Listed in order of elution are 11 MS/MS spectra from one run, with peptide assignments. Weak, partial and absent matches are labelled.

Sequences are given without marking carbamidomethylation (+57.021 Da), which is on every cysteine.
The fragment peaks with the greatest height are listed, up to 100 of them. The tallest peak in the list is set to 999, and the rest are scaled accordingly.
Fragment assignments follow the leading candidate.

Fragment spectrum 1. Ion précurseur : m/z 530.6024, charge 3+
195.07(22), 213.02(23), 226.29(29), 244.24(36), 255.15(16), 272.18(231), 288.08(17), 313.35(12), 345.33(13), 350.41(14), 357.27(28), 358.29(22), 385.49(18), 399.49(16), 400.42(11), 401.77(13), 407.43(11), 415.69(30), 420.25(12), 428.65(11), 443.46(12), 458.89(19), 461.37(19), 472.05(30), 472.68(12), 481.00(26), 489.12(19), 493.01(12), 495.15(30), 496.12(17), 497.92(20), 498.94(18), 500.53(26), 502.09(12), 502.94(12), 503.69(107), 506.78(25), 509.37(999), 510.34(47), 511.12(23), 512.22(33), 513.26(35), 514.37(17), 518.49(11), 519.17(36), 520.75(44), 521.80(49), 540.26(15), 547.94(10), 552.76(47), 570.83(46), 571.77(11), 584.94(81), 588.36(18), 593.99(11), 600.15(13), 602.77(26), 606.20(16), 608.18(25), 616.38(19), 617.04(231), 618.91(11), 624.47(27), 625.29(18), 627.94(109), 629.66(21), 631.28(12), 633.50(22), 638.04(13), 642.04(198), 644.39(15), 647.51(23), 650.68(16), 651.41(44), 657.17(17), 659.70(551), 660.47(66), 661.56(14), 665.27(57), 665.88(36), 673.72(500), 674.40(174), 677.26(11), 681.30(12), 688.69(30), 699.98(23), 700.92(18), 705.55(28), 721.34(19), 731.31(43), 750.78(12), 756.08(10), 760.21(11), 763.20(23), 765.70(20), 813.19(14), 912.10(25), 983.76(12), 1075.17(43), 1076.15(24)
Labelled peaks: -
Putative peptide: no peptide assigned

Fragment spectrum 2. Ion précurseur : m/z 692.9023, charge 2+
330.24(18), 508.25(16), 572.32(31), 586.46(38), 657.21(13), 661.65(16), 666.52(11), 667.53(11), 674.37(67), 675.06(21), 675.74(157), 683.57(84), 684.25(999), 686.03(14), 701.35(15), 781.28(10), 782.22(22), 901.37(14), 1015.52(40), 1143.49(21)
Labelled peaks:
  586.46 y5
  1015.52 y9
  1143.49 y10
  572.32 y10++
  781.28 b7-H2O
  782.22 b7-NH3
  683.57 p-H2O++
Putative peptide: QLKNAEDVAKLR - 0.90
Molecular formula: C59H105N19O19 | Error: +4.8 ppm | Backbone bonds with an ion: 3 of 11 | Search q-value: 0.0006

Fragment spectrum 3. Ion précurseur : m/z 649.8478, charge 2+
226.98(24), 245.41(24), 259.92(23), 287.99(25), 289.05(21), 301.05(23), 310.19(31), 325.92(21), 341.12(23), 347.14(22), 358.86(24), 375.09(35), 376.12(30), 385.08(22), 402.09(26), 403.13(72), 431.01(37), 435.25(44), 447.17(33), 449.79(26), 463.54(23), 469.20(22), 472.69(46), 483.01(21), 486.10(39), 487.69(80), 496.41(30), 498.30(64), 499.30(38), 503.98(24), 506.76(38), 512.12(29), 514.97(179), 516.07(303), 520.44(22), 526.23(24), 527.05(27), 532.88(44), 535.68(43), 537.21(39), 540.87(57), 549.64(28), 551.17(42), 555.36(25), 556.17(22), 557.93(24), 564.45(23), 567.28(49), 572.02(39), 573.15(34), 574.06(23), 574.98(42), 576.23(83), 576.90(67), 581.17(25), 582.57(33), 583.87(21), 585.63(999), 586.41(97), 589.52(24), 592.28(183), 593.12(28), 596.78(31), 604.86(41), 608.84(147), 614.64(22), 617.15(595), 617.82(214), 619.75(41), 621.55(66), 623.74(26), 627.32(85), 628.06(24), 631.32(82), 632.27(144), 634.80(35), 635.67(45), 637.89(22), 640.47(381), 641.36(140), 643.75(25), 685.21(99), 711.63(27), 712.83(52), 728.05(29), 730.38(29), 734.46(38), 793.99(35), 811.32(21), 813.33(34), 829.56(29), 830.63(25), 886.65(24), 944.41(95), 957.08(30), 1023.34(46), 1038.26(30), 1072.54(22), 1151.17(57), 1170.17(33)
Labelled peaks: -
Putative peptide: no reliable match

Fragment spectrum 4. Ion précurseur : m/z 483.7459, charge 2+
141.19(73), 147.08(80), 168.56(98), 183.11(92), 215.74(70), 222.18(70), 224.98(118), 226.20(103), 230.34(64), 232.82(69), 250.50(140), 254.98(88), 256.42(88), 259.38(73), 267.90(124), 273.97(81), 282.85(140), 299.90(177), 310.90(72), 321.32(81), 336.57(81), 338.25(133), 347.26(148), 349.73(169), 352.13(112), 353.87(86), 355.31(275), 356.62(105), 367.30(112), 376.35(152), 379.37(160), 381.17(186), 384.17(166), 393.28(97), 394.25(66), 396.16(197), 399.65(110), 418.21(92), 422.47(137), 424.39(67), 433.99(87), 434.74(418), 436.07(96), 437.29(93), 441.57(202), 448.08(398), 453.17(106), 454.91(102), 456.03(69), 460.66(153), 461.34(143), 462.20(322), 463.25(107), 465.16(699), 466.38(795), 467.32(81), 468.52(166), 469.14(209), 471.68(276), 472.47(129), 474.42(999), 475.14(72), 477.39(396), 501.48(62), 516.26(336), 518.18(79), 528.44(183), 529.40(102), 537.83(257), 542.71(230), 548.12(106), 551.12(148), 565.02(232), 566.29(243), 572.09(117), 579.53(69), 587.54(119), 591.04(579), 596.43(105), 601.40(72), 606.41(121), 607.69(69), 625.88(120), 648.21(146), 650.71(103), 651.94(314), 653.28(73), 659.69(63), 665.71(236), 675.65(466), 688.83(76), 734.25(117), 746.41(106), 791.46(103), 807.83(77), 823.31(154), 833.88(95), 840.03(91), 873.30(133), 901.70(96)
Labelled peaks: -
Putative peptide: not identified

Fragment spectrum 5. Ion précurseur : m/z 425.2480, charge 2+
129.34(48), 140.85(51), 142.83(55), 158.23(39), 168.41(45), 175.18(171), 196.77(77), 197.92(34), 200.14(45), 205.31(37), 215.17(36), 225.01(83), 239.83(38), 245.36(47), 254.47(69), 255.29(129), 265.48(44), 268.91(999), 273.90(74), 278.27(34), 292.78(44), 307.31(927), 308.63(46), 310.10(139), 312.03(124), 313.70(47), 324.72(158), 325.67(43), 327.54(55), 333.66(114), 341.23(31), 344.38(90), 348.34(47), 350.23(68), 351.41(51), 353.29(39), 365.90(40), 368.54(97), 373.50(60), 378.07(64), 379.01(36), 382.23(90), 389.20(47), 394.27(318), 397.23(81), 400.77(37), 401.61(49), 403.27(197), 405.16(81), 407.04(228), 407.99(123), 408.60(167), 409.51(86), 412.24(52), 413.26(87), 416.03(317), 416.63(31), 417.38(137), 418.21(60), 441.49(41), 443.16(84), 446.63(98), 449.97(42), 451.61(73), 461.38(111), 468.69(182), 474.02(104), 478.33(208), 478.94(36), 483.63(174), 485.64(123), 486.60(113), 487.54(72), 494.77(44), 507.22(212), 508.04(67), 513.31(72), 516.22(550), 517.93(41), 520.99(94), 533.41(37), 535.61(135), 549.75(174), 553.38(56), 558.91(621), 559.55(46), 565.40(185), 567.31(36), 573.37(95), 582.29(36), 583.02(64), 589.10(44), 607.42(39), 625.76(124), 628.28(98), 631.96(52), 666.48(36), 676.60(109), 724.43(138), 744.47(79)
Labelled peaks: -
Putative peptide: not identified

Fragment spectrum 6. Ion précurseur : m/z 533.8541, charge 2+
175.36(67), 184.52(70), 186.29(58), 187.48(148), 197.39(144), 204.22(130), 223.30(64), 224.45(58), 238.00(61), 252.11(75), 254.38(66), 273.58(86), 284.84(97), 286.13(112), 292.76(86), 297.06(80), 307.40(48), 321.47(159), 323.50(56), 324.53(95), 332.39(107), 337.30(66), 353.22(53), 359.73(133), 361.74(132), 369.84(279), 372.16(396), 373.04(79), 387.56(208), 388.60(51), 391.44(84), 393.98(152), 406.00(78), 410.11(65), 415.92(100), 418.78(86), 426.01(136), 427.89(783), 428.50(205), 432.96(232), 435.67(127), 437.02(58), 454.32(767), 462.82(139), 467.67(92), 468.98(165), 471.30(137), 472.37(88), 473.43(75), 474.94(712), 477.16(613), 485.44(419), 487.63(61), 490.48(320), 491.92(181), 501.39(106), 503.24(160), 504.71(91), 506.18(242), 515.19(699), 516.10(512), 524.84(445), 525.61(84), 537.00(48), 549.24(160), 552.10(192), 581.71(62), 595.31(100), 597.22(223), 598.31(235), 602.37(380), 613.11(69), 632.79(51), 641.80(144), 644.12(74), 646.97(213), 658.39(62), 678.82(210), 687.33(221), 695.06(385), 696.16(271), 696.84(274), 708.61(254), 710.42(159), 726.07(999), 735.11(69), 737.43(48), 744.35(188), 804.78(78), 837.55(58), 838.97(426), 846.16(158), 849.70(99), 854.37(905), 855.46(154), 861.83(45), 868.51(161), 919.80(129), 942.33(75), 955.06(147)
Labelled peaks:
  204.22 y2
  372.16 y4
  485.44 y5
  726.07 y7
  854.37 y8
  427.89 y8++
  477.16 y9++
  454.32 b4
  837.55 y8-NH3
  524.84 p-H2O++
  373.04 y4 isotope
  855.46 y8 isotope
Putative peptide: LVKLQIPAGK - 0.90
Molecular formula: C50H91N13O12 | Error: +2.5 ppm | Backbone bonds with an ion: 7 of 9 | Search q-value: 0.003

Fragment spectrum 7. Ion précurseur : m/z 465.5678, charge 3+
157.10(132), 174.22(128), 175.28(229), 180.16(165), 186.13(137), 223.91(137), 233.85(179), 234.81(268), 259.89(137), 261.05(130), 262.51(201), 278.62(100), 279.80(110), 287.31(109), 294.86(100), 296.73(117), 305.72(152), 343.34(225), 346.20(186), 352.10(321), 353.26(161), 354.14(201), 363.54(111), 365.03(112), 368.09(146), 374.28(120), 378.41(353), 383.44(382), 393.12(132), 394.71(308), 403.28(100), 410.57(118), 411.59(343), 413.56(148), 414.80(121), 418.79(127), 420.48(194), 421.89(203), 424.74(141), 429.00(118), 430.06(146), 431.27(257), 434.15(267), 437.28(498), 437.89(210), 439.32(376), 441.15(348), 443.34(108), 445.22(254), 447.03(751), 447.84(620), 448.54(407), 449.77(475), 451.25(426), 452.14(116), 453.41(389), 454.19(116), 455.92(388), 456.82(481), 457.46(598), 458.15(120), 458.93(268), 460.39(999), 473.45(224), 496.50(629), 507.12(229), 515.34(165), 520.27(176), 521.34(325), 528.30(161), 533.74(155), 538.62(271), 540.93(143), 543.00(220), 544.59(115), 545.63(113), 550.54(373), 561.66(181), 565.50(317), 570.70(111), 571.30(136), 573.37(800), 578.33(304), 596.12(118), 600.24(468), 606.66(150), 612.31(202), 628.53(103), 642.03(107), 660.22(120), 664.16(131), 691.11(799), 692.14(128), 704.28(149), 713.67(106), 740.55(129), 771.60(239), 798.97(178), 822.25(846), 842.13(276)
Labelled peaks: -
Putative peptide: no peptide assigned

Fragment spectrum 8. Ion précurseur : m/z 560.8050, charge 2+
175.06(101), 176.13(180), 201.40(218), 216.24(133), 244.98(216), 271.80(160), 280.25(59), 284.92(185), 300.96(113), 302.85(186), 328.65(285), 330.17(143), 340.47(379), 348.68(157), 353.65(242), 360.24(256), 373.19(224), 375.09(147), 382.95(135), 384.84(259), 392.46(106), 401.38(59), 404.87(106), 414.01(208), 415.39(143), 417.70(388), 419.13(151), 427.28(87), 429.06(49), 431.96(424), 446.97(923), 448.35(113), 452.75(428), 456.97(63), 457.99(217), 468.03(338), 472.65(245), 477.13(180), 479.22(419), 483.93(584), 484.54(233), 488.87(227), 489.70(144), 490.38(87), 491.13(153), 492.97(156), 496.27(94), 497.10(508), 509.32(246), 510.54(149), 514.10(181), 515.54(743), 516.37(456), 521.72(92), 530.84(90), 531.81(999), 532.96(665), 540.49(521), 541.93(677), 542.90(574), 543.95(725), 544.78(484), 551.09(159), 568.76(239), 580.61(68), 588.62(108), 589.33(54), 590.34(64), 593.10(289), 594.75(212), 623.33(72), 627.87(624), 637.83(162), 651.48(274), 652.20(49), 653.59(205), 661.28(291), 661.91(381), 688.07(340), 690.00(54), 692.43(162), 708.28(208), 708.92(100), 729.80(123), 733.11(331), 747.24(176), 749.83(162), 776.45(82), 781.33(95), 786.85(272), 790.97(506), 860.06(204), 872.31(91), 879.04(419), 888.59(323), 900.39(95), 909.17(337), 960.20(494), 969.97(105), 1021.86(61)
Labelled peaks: -
Putative peptide: unassigned

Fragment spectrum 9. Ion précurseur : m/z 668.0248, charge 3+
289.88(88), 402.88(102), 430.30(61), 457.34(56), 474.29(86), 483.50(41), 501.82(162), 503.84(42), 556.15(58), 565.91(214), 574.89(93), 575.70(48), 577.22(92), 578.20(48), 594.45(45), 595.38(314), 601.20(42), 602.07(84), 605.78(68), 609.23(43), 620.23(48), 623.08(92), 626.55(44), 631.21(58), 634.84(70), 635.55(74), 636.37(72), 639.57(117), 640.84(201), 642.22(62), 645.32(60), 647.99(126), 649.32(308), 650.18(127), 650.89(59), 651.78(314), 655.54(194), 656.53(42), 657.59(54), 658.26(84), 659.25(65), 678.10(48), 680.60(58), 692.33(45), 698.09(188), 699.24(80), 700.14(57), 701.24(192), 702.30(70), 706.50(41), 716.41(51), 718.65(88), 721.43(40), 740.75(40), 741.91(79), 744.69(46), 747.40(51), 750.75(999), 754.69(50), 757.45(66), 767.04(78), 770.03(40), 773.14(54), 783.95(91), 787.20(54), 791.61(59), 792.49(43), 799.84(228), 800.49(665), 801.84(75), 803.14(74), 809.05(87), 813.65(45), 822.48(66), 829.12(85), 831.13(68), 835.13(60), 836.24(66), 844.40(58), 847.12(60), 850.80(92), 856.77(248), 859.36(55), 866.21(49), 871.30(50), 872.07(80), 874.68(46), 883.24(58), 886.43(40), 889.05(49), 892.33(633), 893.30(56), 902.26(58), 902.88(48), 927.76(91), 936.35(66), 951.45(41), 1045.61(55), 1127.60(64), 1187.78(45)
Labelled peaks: -
Putative peptide: no reliable match

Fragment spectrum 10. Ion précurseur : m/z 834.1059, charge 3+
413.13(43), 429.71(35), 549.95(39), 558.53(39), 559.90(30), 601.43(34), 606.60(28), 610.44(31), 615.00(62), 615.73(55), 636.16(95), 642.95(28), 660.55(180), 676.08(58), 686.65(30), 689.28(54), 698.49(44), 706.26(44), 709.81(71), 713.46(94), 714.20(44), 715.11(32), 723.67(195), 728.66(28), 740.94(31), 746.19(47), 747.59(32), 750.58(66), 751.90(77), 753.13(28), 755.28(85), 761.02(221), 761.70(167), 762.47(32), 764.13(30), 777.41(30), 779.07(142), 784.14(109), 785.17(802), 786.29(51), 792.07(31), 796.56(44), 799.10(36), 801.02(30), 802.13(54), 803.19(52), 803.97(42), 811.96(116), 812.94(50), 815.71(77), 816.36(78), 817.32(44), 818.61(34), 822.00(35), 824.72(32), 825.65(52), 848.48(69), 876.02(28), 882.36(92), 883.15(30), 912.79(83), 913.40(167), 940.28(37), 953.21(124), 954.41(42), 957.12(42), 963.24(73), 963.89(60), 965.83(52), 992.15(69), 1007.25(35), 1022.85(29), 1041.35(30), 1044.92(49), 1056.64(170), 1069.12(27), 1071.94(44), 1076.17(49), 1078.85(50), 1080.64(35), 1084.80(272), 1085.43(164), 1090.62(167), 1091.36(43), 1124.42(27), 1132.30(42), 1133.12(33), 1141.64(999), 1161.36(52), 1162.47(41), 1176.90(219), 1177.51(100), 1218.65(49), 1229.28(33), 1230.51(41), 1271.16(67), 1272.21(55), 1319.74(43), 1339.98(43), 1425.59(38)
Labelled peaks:
  636.16 y13++
  413.13 b5
  713.46 b14++
  913.40 b18++
  1056.64 b21++
  1085.43 b22++
  723.67 b22+++
  1141.64 b23++
  761.70 b23+++
  1176.90 b24++
  785.17 b24+++
Putative peptide: GGKLGPYTLDQVPVKAAETGEGLAE - 0.90
Molecular formula: C110H178N28O38 | Error: +4.1 ppm | Backbone bonds with an ion: 8 of 24 | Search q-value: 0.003

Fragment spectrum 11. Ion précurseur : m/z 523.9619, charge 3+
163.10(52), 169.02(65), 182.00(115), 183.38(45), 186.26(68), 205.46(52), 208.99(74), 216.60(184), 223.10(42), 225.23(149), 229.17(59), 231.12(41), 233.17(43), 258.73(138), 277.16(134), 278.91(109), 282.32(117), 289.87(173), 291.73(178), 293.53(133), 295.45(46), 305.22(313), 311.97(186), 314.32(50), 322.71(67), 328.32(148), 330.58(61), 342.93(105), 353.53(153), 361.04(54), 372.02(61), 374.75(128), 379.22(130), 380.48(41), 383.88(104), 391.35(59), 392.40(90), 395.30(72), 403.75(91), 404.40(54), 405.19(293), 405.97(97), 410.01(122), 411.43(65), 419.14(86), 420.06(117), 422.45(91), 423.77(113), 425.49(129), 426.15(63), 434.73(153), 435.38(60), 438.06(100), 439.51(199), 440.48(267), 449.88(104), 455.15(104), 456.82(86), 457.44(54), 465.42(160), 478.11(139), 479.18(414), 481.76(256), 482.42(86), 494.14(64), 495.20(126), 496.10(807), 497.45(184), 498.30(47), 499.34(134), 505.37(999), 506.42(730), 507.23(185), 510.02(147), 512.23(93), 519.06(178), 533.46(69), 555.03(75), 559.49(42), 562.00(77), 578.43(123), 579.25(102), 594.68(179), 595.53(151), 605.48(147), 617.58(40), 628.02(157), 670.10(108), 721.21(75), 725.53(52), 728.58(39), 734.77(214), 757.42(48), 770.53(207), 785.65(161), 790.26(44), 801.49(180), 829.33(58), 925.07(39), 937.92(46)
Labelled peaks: -
Putative peptide: unidentified

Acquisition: Sample origin: Trichococcus patagoniensis. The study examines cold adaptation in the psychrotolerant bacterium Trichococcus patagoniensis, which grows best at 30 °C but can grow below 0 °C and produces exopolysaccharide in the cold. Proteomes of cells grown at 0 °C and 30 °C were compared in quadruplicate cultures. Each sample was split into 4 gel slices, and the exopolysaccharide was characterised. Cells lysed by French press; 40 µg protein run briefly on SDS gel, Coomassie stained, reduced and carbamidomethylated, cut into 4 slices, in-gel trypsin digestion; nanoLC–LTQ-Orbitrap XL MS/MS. Sample details: strain: DSM 18806T; material: cells; treatment: growth at 0 °C; extract: French press lysate, in-gel tryptic digest; fraction: gel slice d. The peptides come from proteins digested with trypsin. Fragmented using CID. The fragment scans are low resolution (about ±0.5 m/z).